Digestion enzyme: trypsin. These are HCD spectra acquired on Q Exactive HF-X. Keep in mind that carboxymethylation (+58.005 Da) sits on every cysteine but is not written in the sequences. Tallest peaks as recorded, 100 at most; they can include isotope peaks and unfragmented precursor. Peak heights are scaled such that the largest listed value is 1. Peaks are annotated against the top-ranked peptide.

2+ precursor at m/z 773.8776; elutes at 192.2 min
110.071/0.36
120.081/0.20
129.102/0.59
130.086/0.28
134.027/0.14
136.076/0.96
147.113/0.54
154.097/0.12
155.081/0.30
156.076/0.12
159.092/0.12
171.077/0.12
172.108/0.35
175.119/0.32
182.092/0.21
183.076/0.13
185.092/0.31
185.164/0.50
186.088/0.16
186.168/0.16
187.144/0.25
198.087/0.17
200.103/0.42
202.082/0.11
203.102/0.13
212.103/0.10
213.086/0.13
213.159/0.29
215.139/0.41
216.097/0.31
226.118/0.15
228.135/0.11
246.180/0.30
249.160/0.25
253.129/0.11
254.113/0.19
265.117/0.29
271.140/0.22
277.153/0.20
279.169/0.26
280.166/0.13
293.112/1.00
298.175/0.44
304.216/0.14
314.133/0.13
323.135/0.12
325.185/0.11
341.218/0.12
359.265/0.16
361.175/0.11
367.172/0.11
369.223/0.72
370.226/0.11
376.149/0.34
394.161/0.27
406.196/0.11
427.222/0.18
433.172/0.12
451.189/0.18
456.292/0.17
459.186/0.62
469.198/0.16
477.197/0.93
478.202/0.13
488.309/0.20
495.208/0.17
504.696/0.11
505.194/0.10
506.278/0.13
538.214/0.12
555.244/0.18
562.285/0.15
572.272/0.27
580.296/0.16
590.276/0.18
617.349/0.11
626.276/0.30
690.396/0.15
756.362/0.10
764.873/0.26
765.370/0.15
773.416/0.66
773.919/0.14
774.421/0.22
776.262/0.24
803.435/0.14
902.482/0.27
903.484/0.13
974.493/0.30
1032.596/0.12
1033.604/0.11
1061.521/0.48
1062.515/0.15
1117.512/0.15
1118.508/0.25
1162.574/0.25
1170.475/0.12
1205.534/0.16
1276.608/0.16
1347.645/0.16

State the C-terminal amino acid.
Lysine (K)

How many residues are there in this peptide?
The peptide has 14 residues.

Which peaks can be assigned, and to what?
  129.102 y1-H2O
  147.113 y1
  1061.521 y9
  200.103 b2
  172.108 a2
  246.180 y2
  974.493 y8
  130.086 y1-NH3
  764.873 precursor-H2O(2+)
  1162.574 y10
  271.140 b3
  182.092 b2-H2O
  488.309 y4
  254.113 b3-NH3
  555.244 b6-H2O
  469.198 b5-NH3
  1276.608 y11
  359.265 y3
  1347.645 y12
  1062.515 y9 13C
  765.370 precursor-H2O(2+) 13C
  803.435 y6
  183.076 b2-NH3
  1170.475 b11-H2O
  159.092 imm. W
  617.349 y5
  253.129 b3-H2O
  367.172 b4-H2O

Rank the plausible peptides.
{"QAANTSGNWEELVK": "99%"}

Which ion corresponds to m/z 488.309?
The identity of the m/z 488.309 peak is y4: the last 4 residues (ELVK), charge 1+.

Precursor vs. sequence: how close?
Computed m/z 773.8784, giving -1.1 ppm error.